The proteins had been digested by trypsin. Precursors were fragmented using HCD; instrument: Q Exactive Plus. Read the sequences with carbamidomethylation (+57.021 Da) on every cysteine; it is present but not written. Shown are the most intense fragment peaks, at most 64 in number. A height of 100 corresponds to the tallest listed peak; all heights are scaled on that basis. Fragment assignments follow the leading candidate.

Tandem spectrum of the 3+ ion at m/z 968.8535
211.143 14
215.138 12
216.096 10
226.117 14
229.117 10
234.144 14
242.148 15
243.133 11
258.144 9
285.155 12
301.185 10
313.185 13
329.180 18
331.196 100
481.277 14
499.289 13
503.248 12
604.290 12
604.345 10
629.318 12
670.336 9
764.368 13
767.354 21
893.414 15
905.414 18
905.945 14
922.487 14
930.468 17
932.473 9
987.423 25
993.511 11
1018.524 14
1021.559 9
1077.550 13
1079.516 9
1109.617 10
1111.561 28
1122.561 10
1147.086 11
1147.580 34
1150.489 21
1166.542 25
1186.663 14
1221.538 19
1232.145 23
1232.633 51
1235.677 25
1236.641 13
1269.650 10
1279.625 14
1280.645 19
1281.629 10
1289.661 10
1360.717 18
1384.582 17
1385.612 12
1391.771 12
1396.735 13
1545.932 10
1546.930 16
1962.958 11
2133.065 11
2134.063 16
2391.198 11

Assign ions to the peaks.
234.14: y2, 331.20: y3, 503.25: y5, 604.29: y6, 767.35: y7, 987.42: y9, 1150.49: y10, 1221.54: y11, 1384.58: y12, 1018.52: y18++, 1111.56: y19++, 1147.09: y20++, 1232.15: y22++, 1360.72: y25++, 329.18: b4, 499.29: b6, 313.19: y3-H2O, 481.28: b6-H2O, 301.19: a4, 216.10: int ASG, 242.15: int GLA, 258.14: int SGL

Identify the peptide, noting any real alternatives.
  IASGLGLAWIIGRVLYAYGYYTGDPSK 90%

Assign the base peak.
Identity of m/z 331.196: y3 - the last 3 residues (PSK), charge 1+.

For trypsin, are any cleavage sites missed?
After R13; 1 in total.